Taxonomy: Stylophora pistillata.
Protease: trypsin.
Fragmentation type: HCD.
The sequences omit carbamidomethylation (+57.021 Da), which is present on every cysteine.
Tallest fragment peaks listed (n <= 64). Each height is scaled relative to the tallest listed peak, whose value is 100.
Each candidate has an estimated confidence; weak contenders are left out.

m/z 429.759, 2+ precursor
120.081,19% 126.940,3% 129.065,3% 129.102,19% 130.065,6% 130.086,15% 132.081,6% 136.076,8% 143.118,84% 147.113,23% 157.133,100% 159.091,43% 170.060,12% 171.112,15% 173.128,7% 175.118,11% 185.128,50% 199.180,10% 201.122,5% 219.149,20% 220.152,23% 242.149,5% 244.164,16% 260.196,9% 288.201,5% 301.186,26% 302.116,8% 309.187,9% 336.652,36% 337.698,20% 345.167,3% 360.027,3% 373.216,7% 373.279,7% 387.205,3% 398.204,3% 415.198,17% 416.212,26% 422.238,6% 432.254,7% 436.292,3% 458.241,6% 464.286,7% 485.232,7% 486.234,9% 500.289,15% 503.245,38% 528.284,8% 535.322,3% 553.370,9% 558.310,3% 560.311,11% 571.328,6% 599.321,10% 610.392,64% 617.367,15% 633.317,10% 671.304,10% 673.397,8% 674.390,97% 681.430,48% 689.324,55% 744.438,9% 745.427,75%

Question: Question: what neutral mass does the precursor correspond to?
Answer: Using (m/z − 1.00728) × 2, the mass is 857.503 Da.

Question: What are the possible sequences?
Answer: LAGPM(ox)LIK
Match probability: 0.99

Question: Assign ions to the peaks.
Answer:
147.113  y1
260.196  y2
373.279  y3
617.367  y5
309.187  y5++
674.390  y6
337.698  y6++
745.427  y7
373.216  y7++
185.128  b2
242.149  b3
486.234  b5
599.321  b6
129.102  y1-H2O
130.086  y1-NH3
553.370  y5-CH4SO
610.392  y6-CH4SO
681.430  y7-CH4SO
422.238  b5-CH4SO
535.322  b6-CH4SO
157.133  a2
458.241  a5
571.328  a6
302.116  int GPM(ox)
415.198  int GPM(ox)L

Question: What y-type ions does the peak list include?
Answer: y1, y2, y3, y5, y6 and y7.

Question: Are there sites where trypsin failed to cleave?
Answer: Zero missed sites.